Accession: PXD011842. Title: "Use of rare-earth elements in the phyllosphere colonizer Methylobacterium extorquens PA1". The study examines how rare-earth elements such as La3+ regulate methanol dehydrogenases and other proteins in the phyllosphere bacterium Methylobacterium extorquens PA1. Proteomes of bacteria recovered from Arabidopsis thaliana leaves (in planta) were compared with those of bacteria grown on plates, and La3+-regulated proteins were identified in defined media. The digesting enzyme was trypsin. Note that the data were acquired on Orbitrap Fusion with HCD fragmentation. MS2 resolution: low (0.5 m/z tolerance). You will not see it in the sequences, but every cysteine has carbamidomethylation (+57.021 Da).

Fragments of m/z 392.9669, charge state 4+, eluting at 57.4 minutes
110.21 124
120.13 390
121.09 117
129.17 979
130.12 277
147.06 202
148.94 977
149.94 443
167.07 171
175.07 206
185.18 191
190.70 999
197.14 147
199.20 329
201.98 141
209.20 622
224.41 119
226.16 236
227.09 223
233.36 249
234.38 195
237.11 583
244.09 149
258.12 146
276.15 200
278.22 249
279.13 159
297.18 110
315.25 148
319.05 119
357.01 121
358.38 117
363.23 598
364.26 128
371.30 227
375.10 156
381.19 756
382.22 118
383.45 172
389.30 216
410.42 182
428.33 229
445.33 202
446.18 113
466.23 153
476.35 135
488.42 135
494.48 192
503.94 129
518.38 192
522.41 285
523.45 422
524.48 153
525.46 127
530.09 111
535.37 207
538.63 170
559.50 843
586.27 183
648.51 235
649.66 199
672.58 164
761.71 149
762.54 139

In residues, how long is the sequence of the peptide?
A total of 14 residues.

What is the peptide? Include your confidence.
HVGSIADKIIQEMK
Confidence: confident, 99%

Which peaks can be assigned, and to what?
* 129.17 = y1-H2O
* 147.06 = y1
* 209.20 = a2
* 237.11 = b2
* 276.15 = b3-H2O
* 278.22 = y2
* 363.23 = b4-H2O
* 364.26 = b4-H2O M+1
* 381.19 = b4
* 382.22 = b4 M+1
* 445.33 = y7^2 or y12^3
* 476.35 = b5-H2O
* 535.37 = y4
* 538.63 = y9^2
* 648.51 = y5

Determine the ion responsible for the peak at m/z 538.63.
The peak at m/z 538.63 belongs to y9^2, i.e. the last 9 residues (ADKIIQEMK), charge 2+.

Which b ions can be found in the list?
b2 and b4.

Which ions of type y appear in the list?
y1, y2, y4, y5 and y9.

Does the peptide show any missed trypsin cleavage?
No cut occurred after K8, so the count is 1.